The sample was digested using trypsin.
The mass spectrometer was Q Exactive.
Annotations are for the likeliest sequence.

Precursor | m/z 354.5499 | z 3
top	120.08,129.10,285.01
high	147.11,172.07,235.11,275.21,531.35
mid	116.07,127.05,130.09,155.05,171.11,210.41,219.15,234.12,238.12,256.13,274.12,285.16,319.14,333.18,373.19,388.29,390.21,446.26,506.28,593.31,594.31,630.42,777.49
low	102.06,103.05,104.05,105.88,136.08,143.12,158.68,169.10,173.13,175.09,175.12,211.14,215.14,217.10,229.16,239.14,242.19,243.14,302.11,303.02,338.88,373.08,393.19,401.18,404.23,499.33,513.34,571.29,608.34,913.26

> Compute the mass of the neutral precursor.
Using (m/z − 1.00728) × 3, the mass is 1060.628 Da.

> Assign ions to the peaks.
120.08 is imm. F, 129.10 is y1-H2O+, 130.09 is y1-NH3+, 143.12 is a2+, 147.11 is y1+, 171.11 is b2+, 275.21 is y2+, 285.16 is b3+, 319.14 is int GNF, 388.29 is y3+, 390.21 is int FVE(+14.02), 513.34 is y4-H2O+, 531.35 is y4+, 630.42 is y5+, 777.49 is y6+

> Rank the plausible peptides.
IGNFVE(+14.02)IKK
Estimated confidence: 90%

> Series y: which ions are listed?
y1, y2, y3, y4, y5 and y6.

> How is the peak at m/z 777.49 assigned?
That's y6+ at m/z 777.49, in other words the last 6 residues (FVEIKK), charge 1+.

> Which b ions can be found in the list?
b2 and b3.

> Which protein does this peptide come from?
Bifunctional protein GlmU (glmU, P14192), residues 344 to 352.